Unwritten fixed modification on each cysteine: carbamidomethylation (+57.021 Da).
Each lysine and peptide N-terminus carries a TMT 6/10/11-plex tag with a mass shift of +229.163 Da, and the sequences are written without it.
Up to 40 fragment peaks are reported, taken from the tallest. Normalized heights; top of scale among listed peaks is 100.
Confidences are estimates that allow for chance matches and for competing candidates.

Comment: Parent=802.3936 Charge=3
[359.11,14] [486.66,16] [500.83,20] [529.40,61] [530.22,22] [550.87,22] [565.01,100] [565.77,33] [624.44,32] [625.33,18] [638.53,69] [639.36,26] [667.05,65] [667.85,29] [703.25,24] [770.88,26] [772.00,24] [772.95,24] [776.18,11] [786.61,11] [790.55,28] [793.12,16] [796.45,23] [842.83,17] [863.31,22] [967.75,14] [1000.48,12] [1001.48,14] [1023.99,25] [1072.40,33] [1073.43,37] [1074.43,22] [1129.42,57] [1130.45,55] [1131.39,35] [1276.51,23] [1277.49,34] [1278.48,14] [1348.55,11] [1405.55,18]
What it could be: {"VSCISSHGAFGPN[Deamidated]SAACLPSR": "strong, 90%"}
Elemental formula: C98[13C]4H162N29[15N]O33S2
Precursor mass error: +5.1 ppm
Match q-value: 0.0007
Species: Homo sapiens
Order not fixed by the main ion series: V1-S6, P12-N13, S14-A15, A16-C17, S20-R21
Annotated peaks:
| m/z | ion |
|---|---|
| 359.11 | y3 |
| 703.25 | y6 |
| 1073.43 | y10 |
| 1277.49 | y12 |
| 1348.55 | y13 |
| 1405.55 | y14 |
| 863.31 | b6 |
| 1000.48 | b7 |
| 500.83 | b7 2+ |
| 529.40 | b8 2+ |
| 638.53 | b10 2+ |
| 667.05 | b11 2+ |
| 772.95 | b13 2+ |
| 967.75 | b17 2+ |
| 1023.99 | b18 2+ |
| 1072.40 | b19 2+ |
| 842.83 | b15-H2O 2+ |
| 796.45 | precursor-H2O 3+ |
| 1074.43 | y10 M+1 |
| 1278.48 | y12 M+1 |

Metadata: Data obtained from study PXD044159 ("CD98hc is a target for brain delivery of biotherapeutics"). Sample origin: Homo sapiens. Proteins were cut into peptides with trypsin. For these measurements the instrument was Orbitrap Fusion and fragmentation was done by CID. Fragments were measured at unit resolution, so match them within 0.5 m/z.